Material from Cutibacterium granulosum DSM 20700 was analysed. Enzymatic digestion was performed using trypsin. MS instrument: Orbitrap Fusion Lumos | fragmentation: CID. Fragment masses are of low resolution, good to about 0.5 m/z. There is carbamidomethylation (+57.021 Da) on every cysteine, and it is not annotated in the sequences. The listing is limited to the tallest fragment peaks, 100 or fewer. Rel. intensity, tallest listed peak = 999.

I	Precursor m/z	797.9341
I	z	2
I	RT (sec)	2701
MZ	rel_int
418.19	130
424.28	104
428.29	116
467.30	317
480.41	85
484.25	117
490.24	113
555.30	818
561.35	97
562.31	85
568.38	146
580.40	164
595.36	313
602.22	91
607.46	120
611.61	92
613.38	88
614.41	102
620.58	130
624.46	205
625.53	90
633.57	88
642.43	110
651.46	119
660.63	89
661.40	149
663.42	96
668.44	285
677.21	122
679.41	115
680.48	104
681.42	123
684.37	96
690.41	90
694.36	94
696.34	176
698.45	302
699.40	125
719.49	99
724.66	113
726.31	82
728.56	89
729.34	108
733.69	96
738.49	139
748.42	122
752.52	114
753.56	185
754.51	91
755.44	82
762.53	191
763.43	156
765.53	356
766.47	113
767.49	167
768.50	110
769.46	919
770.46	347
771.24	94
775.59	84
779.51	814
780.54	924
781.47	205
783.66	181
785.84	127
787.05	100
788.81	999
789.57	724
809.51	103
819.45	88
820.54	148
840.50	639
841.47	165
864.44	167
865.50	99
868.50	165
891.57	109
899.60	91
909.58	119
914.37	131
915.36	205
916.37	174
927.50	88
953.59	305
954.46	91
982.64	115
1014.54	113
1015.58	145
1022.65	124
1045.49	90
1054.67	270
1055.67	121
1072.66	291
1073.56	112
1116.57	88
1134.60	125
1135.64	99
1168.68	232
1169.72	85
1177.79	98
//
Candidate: ELLANTLATIHNER
Estimated confidence: 0.99
Modifications: none | Mass error: +3.9 ppm | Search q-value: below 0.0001 | Source protein: Queuine tRNA-ribosyltransferase (tgt, U1F3M0) | Organism: Cutibacterium granulosum | Order not shown by the fragments: E1-A4, N12-R14
Ion assignments: [(418.19, "y3+"), (555.30, "y4+"), (668.44, "y5+"), (769.46, "y6+"), (840.50, "y7+"), (953.59, "y8+"), (1054.67, "y9+"), (1168.68, "y10+"), (642.43, "b6+"), (927.50, "b9+"), (1177.79, "b11+"), (624.46, "b6-H2O+"), (738.49, "b7-NH3+"), (809.51, "b8-NH3+"), (909.58, "b9-H2O+"), (1022.65, "b10-H2O+"), (614.41, "a6+"), (788.81, "precursor-H2O++"), (625.53, "b6-H2O+ iso1"), (770.46, "y6+ iso1"), (841.47, "y7+ iso1"), (954.46, "y8+ iso1"), (1055.67, "y9+ iso1"), (1169.72, "y10+ iso1")]